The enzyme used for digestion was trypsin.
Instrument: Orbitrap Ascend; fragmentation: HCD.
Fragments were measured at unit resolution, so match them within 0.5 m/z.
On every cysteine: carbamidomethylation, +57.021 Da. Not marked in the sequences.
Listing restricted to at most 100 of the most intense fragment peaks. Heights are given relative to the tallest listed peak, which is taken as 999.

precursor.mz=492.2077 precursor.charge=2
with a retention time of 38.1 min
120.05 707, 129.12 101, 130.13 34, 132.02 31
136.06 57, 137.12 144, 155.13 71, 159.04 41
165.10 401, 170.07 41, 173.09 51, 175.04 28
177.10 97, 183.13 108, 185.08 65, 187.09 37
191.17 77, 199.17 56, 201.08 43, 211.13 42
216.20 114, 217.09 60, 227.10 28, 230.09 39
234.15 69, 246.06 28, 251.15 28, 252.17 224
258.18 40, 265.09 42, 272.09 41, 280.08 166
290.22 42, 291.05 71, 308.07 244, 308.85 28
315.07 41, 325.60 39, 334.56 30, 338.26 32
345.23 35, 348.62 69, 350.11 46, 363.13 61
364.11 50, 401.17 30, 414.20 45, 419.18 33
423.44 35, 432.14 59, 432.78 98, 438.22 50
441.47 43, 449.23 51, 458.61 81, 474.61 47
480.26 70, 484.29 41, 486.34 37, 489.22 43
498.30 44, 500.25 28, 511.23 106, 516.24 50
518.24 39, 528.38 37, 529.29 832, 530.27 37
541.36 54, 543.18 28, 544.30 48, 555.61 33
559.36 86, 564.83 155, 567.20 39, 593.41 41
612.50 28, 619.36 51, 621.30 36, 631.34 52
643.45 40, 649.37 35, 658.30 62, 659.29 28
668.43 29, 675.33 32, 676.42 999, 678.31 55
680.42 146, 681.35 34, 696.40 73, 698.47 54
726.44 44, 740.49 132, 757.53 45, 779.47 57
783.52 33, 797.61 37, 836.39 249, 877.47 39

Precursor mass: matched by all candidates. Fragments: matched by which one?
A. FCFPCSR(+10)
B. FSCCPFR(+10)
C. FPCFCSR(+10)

The answer is A.

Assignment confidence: secure, 99%
Peak annotations:
- 185.08: y1+ +R(+10)
- 432.14: y3+ +CS
- 529.29: y4+ +P
- 676.42: y5+ +F
- 836.39: y6+ +C
- 308.07: b2+ +FC
- 511.23: y4-H2O+
- 658.30: y5-H2O+
- 290.22: b2-H2O+
- 280.08: a2+
- 530.27: y4+ 13C